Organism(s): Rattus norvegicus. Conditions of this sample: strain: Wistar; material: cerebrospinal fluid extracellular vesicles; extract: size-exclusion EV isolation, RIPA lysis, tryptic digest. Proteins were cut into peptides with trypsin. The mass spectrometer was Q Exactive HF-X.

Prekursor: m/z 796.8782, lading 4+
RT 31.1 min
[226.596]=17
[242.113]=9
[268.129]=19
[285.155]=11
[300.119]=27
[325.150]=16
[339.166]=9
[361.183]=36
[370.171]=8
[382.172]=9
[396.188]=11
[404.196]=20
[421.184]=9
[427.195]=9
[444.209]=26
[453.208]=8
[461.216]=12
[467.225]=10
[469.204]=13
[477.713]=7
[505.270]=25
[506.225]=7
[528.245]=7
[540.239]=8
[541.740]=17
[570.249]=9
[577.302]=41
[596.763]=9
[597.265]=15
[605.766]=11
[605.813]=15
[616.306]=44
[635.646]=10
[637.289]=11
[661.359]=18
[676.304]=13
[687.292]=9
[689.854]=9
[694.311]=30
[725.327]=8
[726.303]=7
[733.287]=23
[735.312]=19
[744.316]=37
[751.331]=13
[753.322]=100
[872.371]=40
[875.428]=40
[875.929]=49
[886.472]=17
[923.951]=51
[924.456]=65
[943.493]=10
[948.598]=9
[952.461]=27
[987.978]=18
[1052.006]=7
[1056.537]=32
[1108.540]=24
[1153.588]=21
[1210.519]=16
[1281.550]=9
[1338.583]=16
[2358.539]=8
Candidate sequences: none found